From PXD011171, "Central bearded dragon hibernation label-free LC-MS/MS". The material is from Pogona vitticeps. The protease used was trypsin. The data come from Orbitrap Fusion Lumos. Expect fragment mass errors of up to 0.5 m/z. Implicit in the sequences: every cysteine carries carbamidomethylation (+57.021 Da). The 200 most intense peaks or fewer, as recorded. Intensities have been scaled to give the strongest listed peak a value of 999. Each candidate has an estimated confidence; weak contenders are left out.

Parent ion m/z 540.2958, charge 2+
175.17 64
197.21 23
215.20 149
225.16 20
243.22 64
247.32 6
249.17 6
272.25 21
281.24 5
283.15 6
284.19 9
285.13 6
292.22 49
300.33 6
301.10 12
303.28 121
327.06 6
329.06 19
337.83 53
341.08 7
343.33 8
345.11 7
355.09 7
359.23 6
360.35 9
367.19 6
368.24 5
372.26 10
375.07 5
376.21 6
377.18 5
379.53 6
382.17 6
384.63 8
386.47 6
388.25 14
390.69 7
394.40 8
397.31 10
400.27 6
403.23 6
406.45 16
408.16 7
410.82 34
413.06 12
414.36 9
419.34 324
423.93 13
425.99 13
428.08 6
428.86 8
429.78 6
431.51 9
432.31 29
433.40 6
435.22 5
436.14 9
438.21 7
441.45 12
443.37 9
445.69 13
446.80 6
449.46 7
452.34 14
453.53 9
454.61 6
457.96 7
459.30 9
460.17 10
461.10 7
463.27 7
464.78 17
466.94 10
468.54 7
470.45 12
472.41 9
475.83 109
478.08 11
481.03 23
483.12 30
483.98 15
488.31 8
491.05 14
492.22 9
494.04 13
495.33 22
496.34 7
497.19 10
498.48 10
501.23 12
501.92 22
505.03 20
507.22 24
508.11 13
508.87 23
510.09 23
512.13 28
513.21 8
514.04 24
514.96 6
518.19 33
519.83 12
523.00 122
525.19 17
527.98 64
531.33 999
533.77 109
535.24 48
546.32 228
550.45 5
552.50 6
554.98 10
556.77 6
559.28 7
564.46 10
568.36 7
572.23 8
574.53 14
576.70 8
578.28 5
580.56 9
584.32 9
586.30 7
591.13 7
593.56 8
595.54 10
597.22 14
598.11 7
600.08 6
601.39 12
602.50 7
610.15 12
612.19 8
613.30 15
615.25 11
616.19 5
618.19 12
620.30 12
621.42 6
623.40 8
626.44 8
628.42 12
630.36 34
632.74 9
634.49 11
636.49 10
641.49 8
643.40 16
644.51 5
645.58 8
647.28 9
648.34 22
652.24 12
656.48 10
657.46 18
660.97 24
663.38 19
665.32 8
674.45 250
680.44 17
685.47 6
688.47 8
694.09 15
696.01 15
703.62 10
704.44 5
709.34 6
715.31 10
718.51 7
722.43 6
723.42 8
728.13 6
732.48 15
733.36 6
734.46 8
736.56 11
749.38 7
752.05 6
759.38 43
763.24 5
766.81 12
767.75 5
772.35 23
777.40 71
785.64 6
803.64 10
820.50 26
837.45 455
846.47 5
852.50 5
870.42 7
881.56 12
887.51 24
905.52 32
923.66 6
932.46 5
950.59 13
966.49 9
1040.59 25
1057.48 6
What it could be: {"EIYKNEKR": "confident, 99%"}
Modified residues: none; Error: -0.1 ppm; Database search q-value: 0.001; Species: Pogona vitticeps; Measured neutral mass: 1078.577 Da; Residues the ladder does not order: none
Ions assigned: y1 at 175.17, a2 at 215.20, b2-H2O at 225.16, b2 at 243.22, y2 at 303.28, y5 2+ at 337.83, y6 2+ at 419.34, y3 at 432.31, y3 M+1 at 433.40, y7 2+ at 475.83, parent-H2O 2+ at 531.33, y4 at 546.32, b5-H2O at 630.36, b5 at 648.34, y5 at 674.45, b6-H2O at 759.38, b6 at 777.40, y6-NH3 at 820.50, y6 at 837.45, b7-H2O at 887.51, b7 at 905.52